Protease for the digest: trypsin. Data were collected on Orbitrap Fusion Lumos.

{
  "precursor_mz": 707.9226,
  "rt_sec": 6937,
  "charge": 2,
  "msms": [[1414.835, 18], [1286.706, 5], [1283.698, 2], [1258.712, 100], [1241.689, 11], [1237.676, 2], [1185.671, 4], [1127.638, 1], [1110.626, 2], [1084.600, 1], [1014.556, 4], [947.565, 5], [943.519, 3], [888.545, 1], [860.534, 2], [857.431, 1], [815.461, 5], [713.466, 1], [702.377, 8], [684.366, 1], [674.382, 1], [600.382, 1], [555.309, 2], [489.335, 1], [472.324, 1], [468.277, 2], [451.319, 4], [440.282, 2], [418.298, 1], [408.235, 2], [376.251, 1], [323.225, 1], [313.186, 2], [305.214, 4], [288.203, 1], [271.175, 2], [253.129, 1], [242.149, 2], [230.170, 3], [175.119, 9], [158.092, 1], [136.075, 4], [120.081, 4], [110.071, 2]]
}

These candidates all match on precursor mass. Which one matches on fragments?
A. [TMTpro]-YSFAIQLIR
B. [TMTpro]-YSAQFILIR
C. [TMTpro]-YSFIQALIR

C

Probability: 0.99
Ion assignments: 120.081 imm. F; 136.075 imm. Y; 158.092 y1-NH3; 175.119 y1; 271.175 y2-NH3; 288.203 y2; 305.214 intact tag; 313.186 int IQA; 440.282 a1; 468.277 b1; 472.324 y4; 555.309 b2; 600.382 y5; 674.382 a3; 684.366 b3-H2O; 702.377 b3; 713.466 y6; 815.461 b4; 860.534 y7; 943.519 b5; 947.565 y8; 1014.556 b6; 1127.638 b7; 1414.835 precursor